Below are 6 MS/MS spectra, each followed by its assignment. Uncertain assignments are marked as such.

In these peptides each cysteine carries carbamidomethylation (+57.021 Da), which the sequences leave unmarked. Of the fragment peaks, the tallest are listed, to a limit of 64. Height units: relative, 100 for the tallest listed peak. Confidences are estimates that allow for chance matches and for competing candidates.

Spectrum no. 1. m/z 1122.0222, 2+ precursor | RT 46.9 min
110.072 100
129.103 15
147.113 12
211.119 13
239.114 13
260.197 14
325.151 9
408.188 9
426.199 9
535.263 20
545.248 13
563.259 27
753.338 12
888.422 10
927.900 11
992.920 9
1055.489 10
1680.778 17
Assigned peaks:
- imm(H), 110.072
- b6, 563.259
- a6, 535.263
- y14, 1680.778
- y1-H2O, 129.103
- y2, 260.197
- b6-H2O, 545.248
- internal-TH-CO, 211.119
- internal-TH, 239.114
- y1, 147.113
- b14^2+, 753.338
- b17^2+, 927.900
- b9, 888.422
- y9, 1055.489
- b4, 325.151
- b5-H2O, 408.188
- b5, 426.199
Plausible peptides:
1. AN[Ammonia-loss]GVTHPIDYHTTDYADEIK (prob. 0.35)
2. another sequence or form (prob. 0.65)

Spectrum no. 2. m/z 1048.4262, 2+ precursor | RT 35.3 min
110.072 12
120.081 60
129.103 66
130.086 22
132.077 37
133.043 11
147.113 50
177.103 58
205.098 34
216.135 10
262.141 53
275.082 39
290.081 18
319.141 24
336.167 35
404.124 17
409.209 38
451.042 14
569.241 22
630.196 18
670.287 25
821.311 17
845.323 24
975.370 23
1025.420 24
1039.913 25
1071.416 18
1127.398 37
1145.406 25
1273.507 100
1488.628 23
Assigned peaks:
- y10, 1273.507
- y1-H2O, 129.103
- imm(F), 120.081
- a2, 177.103
- y2, 262.141
- y1, 147.113
- internal-NC, 275.082
- y3, 409.209
- b2, 205.098
- precursor-NH3^2+, 1039.913
- y5, 670.287
- b3, 319.141
- y8, 1025.420
- y12, 1488.628
- b16^2+, 975.370
- y1-NH3, 130.086
- y4, 569.241
- b9, 1071.416
- internal-CE, 290.081
- internal-NCE, 404.124
- imm(C(cam)), 133.043
- internal-SK, 216.135
Plausible peptides:
1. GFNCESKPEPEETCFDK and a sodium ion in place of a proton (+21.982 Da), position not fixed by the fragments (prob. 0.90)

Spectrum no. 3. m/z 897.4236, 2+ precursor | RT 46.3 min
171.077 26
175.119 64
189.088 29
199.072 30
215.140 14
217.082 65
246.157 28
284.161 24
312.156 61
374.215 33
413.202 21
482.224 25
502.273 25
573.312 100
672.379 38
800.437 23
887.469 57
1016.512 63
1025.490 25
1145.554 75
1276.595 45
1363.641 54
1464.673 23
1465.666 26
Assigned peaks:
- y5, 573.312
- y10, 1145.554
- b2, 217.082
- y1, 175.119
- y9, 1016.512
- b3-H2O, 312.156
- y8, 887.469
- y11, 1276.595
- y6, 672.379
- y3, 374.215
- b2-H2O, 199.072
- a2, 189.088
- y2, 246.157
- y13 13C, 1465.666
- y4, 502.273
- y7, 800.437
- y13, 1464.673
- b4-H2O, 413.202
- internal-TL, 215.140
Plausible peptides:
1. DTLTSMQ[Deamidated]ESQVAQQAR (prob. 0.99)
Cleavages seen: 13 of 15
Order taken from the database: D1-T2, T4-S5

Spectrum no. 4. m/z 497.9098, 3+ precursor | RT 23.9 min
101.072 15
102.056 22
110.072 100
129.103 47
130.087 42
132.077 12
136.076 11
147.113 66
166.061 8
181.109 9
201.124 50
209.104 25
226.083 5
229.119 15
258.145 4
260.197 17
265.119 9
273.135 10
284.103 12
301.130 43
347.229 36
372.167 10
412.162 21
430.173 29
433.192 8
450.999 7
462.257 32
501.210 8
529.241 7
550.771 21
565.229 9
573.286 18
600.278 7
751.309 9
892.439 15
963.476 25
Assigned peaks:
- imm(H), 110.072
- y1, 147.113
- a2, 201.124
- y1-H2O, 129.103
- internal-YH, 301.130
- y1-NH3, 130.087
- y3, 347.229
- y4, 462.257
- internal-EYH, 430.173
- internal-HA, 209.104
- y10, 963.476
- imm(E), 102.056
- internal-EYH-H2O, 412.162
- y11^2+, 550.771
- y5-NH3, 573.286
- y2, 260.197
- y9, 892.439
- b2, 229.119
- imm(Q), 101.072
- imm(Y), 136.076
- internal-YHA, 372.167
- internal-YH-CO, 273.135
- internal-HA-CO, 181.109
- internal-EYHA, 501.210
- b5, 600.278
- b4, 529.241
Plausible peptides:
1. VEYHAGGSTQN[Deamidated]SIK (prob. 0.98)
Cleavages seen: 8 of 13
Order taken from the database: V1-E2, G6-Q10

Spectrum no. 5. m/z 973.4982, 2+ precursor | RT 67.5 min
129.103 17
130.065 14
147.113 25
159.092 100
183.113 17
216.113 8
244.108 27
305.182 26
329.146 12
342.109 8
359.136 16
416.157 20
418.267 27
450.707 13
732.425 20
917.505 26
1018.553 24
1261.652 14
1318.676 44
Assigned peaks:
- imm(W), 159.092
- y14, 1318.676
- internal-GW, 244.108
- y4, 418.267
- y3, 305.182
- y10, 917.505
- y1, 147.113
- y11, 1018.553
- internal-GWGD, 416.157
- y8, 732.425
- y1-H2O, 129.103
- internal-WGD, 359.136
- y13, 1261.652
- internal-GDVG, 329.146
- internal-GW-CO, 216.113
Plausible peptides:
1. IGWGDVGGWTGQGGSILGTK (prob. 0.90)
Cleavages seen: 8 of 19
Order taken from the database: I1-V6, G8-W9, G11-Q12, G13-I16, G18-T19

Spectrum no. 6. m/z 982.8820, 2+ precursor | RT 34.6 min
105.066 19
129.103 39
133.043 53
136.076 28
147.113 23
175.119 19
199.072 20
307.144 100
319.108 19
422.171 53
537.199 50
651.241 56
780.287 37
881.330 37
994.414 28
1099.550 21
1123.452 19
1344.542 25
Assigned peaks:
- y2, 307.144
- y5, 651.241
- imm(C(cam)), 133.043
- y3, 422.171
- y4, 537.199
- y1-H2O, 129.103
- y7, 881.330
- y6, 780.287
- imm(Y), 136.076
- y8, 994.414
- y1, 147.113
- b2-H2O, 199.072
- internal-CGT, 319.108
- y9, 1123.452
Plausible peptides:
1. ESSCGTGYELTENN[Deamidated]DCK (prob. 0.95)
Cleavages seen: 9 of 16
Order taken from the database: E1-Y8

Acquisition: The sample analysed here came from Equus caballus. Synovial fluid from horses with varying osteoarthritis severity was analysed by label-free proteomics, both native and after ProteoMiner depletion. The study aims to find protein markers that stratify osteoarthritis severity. enzyme=trypsin. Instrument = Q Exactive.